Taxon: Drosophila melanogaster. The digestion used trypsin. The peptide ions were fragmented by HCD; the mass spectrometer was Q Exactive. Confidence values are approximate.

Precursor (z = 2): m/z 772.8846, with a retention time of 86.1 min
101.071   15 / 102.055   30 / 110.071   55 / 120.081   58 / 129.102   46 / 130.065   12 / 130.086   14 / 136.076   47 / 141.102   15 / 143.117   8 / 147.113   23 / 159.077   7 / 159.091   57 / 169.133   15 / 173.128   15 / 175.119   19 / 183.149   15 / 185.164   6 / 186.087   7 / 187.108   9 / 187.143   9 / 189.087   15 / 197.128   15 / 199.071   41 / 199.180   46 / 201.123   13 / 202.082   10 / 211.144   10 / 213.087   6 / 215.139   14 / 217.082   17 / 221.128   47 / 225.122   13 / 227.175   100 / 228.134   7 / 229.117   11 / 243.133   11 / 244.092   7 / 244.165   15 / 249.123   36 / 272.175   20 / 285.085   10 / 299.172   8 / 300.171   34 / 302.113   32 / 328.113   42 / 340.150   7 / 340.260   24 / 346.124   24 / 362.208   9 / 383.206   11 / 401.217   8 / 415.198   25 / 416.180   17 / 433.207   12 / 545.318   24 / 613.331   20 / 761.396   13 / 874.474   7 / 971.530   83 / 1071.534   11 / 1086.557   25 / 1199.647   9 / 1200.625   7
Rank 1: DTELDPLTDWLAR
Posterior probability: 0.99
Modified residues: none; Formula: C68H105N17O24; Matched intensity: 31%; Backbone bonds with an ion: 8 of 12; Observed mass: 1543.755 Da; Order not shown by the fragments: D1-T2, T8-D9, W10-A12
Matched peaks:
- 102.055: imm(E)
- 159.091: imm(W)
- 175.119: y1
- 189.087: a2
- 199.071: b2-H2O
- 217.082: b2
- 328.113: b3-H2O
- 346.124: b3
- 415.198: DWL internal
- 545.318: y4
- 761.396: y6
- 874.474: y7
- 971.530: y8
- 1086.557: y9
- 1199.647: y10